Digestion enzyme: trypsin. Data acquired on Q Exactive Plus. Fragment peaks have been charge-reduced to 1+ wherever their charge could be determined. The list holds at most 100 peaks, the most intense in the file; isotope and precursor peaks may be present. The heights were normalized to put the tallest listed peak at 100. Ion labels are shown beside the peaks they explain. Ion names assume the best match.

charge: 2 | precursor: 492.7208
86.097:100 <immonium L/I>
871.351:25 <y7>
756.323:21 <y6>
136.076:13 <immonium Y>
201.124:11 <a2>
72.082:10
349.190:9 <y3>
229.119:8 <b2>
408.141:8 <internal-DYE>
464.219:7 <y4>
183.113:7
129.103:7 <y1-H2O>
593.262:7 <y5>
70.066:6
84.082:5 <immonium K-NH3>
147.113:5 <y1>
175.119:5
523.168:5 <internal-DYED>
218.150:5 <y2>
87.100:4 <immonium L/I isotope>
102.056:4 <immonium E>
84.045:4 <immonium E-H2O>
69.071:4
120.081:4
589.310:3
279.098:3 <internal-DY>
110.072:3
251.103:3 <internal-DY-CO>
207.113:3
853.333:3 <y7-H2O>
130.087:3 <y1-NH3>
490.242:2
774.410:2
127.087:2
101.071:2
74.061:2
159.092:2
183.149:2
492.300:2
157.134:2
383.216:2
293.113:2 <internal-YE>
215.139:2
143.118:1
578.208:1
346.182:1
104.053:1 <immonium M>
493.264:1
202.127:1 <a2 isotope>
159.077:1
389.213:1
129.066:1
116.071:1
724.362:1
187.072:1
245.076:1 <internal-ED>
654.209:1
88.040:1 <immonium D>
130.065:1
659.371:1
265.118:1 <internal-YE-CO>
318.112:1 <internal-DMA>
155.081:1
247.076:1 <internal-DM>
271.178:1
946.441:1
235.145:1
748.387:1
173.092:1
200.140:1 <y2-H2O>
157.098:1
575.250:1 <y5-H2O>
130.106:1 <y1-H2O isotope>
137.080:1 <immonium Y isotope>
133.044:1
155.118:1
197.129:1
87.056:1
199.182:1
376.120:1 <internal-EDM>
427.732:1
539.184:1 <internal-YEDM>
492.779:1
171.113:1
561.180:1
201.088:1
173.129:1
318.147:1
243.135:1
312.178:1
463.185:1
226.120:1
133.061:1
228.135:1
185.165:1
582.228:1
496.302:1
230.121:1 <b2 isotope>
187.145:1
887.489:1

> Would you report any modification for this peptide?
No, none to report.

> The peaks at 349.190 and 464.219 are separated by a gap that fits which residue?
The difference is 115.029, which corresponds to aspartate (D), residue mass 115.027.

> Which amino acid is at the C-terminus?
Lysine (K)

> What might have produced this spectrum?
#1 IDYEDMAK (confident, 99%)